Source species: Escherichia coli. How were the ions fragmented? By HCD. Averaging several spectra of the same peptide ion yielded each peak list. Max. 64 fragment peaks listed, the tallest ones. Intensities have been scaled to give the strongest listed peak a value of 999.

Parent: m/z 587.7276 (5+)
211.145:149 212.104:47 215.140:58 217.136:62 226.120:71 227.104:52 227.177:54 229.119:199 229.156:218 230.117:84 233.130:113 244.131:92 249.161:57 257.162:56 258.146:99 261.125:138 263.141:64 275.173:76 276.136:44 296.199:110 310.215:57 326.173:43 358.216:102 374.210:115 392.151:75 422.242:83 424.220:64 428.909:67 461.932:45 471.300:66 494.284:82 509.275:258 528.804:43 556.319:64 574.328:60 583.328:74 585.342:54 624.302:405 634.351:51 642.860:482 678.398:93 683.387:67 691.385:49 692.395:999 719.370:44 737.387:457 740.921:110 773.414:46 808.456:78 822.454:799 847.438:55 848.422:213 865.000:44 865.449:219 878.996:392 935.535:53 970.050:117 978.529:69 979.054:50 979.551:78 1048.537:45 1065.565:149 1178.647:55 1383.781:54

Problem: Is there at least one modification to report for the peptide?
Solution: No, nothing to report.

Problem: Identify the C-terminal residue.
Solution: Lysine, i.e. K.

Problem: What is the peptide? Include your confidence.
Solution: KDFGKRPQVLDVPYLLSIQLDSFQK
Estimated confidence: high

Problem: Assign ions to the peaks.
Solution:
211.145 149 ?
212.104 47 ?
215.140 58 ?
217.136 62 ?
226.120 71 b2-18
227.104 52 b2-17
227.177 54 internal LL
229.119 199 internal LD
229.156 218 ?
230.117 84 ?
233.130 113 internal PY-28
244.131 92 b2
249.161 57 ?
257.162 56 y2-18
258.146 99 y2-17
261.125 138 internal PY
263.141 64 ?
275.173 76 y2
276.136 44 internal FQ
296.199 110 ?
310.215 57 ?
326.173 43 ?
358.216 102 ?
374.210 115 internal PYL
392.151 75 ?
422.242 83 y3
424.220 64 y7-18(2+)
428.909 67 b11(3+)
461.932 45 b12(3+)
471.300 66 ?
494.284 82 b13(3+)
509.275 258 y4
528.804 43 b9(2+)
556.319 64 ?
574.328 60 internal PYLLS
583.328 74 ?
585.342 54 b10(2+)
624.302 405 y5
634.351 51 b11-17(2+)
642.860 482 b11(2+)
678.398 93 ?
683.387 67 b12-18(2+)
691.385 49 ?
692.395 999 b12(2+)
719.370 44 y6-18
737.387 457 y6
740.921 110 b13(2+)
773.414 46 ?
808.456 78 ?
822.454 799 b14(2+)
847.438 55 y7-18
848.422 213 y7-17
865.000 44 ?
865.449 219 y7
878.996 392 b15(2+)
935.535 53 b16(2+)
970.050 117 b17-18(2+)
978.529 69 y8
979.054 50 b17(2+)
979.551 78 b17(2+) M+1
1048.537 45 y9-17
1065.565 149 y9
1178.647 55 y10
1383.781 54 b12